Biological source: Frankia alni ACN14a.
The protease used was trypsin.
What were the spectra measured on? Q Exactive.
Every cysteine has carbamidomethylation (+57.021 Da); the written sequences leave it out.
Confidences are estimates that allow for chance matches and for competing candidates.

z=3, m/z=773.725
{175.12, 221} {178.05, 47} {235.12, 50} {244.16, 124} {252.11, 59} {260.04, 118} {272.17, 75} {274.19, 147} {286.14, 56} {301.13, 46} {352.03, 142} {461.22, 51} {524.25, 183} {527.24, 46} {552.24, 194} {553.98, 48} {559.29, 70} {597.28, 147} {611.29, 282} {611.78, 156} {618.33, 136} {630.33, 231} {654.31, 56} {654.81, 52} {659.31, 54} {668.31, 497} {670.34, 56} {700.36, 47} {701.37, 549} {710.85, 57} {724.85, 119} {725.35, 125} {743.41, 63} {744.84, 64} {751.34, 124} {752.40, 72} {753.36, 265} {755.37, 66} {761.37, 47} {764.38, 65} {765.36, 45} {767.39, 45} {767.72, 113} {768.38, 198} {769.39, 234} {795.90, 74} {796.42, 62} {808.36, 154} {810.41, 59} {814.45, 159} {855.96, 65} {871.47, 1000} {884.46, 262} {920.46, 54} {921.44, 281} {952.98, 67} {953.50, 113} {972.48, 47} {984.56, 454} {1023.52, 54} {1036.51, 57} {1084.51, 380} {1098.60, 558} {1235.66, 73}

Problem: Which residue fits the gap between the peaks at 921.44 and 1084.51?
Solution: Gap of 163.07 observed, consistent with residue mass 163.06 for tyrosine (Y).

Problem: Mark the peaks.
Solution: 175.12 = y1 +R, 559.29 = y4 +QQQ, 630.33 = y5 +A, 701.37 = y6 +A, 814.45 = y7 +I, 871.47 = y8 +G, 984.56 = y9 +L, 1098.60 = y10 +N, 1235.66 = y11 +H, 618.33 = y11++, 855.96 = y16++, 884.46 = y17++ +G, 952.98 = y18++ +H, 286.14 = b3 +IGD, 552.24 = b5 +EH, 751.34 = b8 +GAA, 808.36 = b9 +G, 921.44 = b10 +I, 1084.51 = b11 +Y, 611.29 = b12++ +H, 668.31 = b13++ +N, 724.85 = b14++ +L, 753.36 = b15++ +G, 744.84 = b15-NH3++, 524.25 = a5, 767.72 = prec-H2O+++, 252.11 = internal HN, 301.13 = internal YH, 725.35 = b14++ isotope

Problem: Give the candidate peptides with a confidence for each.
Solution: IGDEHGAAGIYHNLGIAAQQQR
Confidence: high, 99%

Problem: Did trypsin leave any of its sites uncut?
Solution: None were missed.

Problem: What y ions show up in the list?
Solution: y1, y4, y5, y6, y7, y8, y9, y10, y11, y16, y17 and y18.